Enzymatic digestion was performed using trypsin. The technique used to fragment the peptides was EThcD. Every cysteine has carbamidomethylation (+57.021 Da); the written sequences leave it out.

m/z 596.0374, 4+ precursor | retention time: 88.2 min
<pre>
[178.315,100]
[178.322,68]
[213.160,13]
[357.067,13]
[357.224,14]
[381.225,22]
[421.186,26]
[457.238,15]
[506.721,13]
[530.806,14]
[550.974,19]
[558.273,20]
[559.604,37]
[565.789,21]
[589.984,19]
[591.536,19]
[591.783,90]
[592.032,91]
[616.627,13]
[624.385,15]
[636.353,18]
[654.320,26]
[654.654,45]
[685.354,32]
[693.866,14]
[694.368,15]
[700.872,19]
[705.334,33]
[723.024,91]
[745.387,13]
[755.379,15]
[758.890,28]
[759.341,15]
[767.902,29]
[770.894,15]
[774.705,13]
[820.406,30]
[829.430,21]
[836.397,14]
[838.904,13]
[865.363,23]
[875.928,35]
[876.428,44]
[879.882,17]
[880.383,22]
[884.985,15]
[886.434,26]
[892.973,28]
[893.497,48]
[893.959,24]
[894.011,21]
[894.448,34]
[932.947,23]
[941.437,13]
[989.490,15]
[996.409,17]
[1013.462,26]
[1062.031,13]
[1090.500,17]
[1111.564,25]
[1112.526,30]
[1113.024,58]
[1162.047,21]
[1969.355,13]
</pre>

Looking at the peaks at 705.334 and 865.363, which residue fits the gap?
The gap amounts to 160.029; the matching residue is cysteine (C) with carbamidomethylation at residue mass 160.031.

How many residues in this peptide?
The peptide has 21 residues.

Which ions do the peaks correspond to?
421.186: y(3) +DMR | 705.334: y(6) +GNI | 865.363: y(7) +C | 506.721: y(8)++ +F | 996.409: z(8) | 879.882: z(14)++ | 1013.462: z(17)++ +APV | 1090.500: z(19)++ +GP | 685.354: b(13)++ | 457.238: b(13)+++ | 758.890: b(14)++ +F | 838.904: b(15)++ +C | 559.604: b(15)+++ | 616.627: b(17)+++ +GN | 654.320: b(18)+++ +I | 357.224: c(4) | 624.385: c(7) +APV | 381.225: c(8)++ +H | 530.806: c(10)++ +LW | 636.353: c(12)++ +NP | 693.866: c(13)++ +D | 875.928: c(16)++ +FCG | 932.947: c(17)++ +N | 989.490: c(18)++ +I | 1112.526: c(20)++ +DM | 591.536: precursor-H2O++++ | 591.783: precursor-NH3++++ | 592.032: precursor-NH3++++ 13C | 654.654: b(18)+++ 13C | 694.368: c(13)++ 13C | 876.428: c(16)++ 13C | 880.383: z(14)++ 13C | 1113.024: c(20)++ 13C

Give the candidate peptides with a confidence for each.
GKGPAPVHLWNPDFCGNIDMR, probability 99%

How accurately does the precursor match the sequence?
A theoretical m/z of 596.0374 puts the error at 0.0 ppm.

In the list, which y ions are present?
y3, y6, y7 and y8.

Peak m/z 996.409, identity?
That's z(8) at m/z 996.409, in other words the last 8 residues (FCGNIDMR), charge 1+.

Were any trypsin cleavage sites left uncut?
The chain stayed uncut after K2, which makes 1.